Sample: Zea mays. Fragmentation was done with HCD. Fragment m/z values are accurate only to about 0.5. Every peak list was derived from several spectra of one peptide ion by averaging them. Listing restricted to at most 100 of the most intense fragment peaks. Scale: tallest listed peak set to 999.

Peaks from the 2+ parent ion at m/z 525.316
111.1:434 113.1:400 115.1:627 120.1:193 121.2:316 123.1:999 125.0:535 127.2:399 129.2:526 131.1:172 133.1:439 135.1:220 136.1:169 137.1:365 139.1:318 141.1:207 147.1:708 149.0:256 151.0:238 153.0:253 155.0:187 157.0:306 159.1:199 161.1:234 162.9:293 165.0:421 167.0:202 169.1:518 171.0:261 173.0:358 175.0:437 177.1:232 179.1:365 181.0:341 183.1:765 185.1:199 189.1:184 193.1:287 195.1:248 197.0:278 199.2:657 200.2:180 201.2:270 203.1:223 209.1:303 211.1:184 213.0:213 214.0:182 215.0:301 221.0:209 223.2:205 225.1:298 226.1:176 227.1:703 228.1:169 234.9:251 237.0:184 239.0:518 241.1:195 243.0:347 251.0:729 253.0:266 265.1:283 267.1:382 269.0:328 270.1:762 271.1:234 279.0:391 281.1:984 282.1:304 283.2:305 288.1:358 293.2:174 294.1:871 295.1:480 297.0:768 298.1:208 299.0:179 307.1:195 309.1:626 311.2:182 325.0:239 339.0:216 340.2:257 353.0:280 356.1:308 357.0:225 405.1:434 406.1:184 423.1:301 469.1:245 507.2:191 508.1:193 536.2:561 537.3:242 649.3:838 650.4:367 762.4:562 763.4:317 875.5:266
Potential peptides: {"SSLLLIEFK": "99%"}
Molecular formula: C50H84N10O14
Backbone bonds with an ion: 6 of 8
Peak annotations: 294.1 is y2+ | 649.3 is y5+ | 270.1 is b3-H2O+ | 147.1 is y1+ or a2+ | 762.4 is y6+ | 536.2 is y4+ | 175.0 is b2+ | 650.4 is y5+ isotope | 288.1 is b3+ | 763.4 is y6+ isotope | 157.0 is b2-H2O+ | 423.1 is y3+ | 875.5 is y7+ | 537.3 is y4+ isotope | 120.1 is immonium F